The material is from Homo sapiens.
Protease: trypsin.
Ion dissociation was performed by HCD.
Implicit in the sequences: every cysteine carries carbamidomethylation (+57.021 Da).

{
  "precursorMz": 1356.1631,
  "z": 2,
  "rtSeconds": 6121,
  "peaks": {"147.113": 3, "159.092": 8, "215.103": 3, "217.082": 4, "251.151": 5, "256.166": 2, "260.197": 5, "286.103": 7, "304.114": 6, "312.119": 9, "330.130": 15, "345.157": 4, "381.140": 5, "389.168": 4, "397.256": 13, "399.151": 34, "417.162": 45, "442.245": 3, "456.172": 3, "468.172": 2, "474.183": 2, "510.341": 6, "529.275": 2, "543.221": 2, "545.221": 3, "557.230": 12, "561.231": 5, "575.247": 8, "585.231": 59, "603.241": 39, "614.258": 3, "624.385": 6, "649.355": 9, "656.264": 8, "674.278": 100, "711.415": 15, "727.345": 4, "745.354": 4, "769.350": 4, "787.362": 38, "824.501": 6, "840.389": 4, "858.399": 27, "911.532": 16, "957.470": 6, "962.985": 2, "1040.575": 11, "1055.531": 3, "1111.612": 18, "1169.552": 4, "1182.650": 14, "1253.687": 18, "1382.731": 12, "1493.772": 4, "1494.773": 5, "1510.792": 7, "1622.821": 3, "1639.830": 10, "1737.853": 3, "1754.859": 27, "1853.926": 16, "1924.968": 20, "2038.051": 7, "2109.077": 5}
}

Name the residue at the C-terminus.
K = lysine.

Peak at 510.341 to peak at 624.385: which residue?
The spacing of 114.044 matches asparagine (N), whose residue mass is 114.043.

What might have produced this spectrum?
1) (ac)-ATDSWALAVDEQEAAAESLSNLHLK: firm, 99%

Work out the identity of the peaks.
* 147.113 = y1
* 159.092 = imm(W)
* 215.103 = b2
* 217.082 = int TD
* 251.151 = int LH
* 256.166 = int ALA
* 260.197 = y2
* 286.103 = int TDS-H2O
* 304.114 = int TDS
* 312.119 = b3-H2O
* 330.130 = b3
* 345.157 = int SWA
* 389.168 = a4
* 397.256 = y3
* 399.151 = b4-H2O
* 417.162 = b4
* 442.245 = int WALA
* 510.341 = y4
* 575.247 = a5
* 585.231 = b5-H2O
* 603.241 = b5
* 624.385 = y5
* 656.264 = b6-H2O
* 674.278 = b6
* 711.415 = y6
* 769.350 = b7-H2O
* 787.362 = b7
* 824.501 = y7
* 840.389 = b8-H2O
* 858.399 = b8
* 911.532 = y8
* 957.470 = b9
* 962.985 = y18^2
* 1040.575 = y9
* 1111.612 = y10
* 1182.650 = y11
* 1253.687 = y12
* 1382.731 = y13
* 1493.772 = y14-NH3
* 1494.773 = y14-NH3 iso1
* 1510.792 = y14
* 1639.830 = y15
* 1754.859 = y16
* 1853.926 = y17
* 1924.968 = y18
* 2038.051 = y19
* 2109.077 = y20